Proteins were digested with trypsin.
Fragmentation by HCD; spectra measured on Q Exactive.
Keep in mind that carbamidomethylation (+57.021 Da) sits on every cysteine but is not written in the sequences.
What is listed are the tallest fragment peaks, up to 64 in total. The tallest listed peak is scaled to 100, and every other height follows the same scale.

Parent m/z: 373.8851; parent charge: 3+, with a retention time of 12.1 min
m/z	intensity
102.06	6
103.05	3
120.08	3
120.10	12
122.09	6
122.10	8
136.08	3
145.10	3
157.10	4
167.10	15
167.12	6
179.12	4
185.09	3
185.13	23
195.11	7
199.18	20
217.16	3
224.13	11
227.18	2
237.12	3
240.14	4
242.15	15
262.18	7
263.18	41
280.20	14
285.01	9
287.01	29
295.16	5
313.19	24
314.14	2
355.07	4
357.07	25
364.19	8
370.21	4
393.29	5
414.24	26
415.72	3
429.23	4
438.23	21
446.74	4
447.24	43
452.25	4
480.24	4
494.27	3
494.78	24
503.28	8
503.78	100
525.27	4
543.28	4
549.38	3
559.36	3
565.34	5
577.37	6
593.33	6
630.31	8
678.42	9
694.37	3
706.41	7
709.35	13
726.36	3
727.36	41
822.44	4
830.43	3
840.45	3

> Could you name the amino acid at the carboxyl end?
That is arginine (R).

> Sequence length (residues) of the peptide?
Residues: 10.

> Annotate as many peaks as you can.
m/z 185.13: y1
m/z 242.15: y2
m/z 313.19: y3
m/z 157.10: y3(2+)
m/z 414.24: y4
m/z 543.28: y5
m/z 630.31: y6
m/z 727.36: y7
m/z 364.19: y7(2+)
m/z 447.24: y8(2+)
m/z 503.78: y9(2+)
m/z 227.18: b2
m/z 393.29: b3
m/z 577.37: b5
m/z 706.41: b6
m/z 167.12: y1-H2O
m/z 525.27: y5-H2O
m/z 709.35: y7-H2O
m/z 438.23: y8-H2O(2+)
m/z 494.78: y9-H2O(2+)
m/z 559.36: b5-H2O
m/z 199.18: a2
m/z 549.38: a5
m/z 678.42: a6
m/z 185.09: internal-PS
m/z 280.20: internal-IR(+10.01)
m/z 314.14: internal-PSE
m/z 102.06: E immonium

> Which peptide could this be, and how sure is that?
IIR(+10.01)PSETAGR(+10.01) [99%]

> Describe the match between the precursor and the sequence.
The theoretical value, m/z 373.8843, yields a relative error of +2.1 ppm.

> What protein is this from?
DNA-directed RNA polymerases I, II, and III subunit RPABC1 (POLR2E, P19388), residues 193 to 202.

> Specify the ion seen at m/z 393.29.
Ion b3 is the peak at m/z 393.29: the first 3 residues (IIR), charge 1+.

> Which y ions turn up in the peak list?
y1, y2, y3, y4, y5, y6, y7, y8 and y9.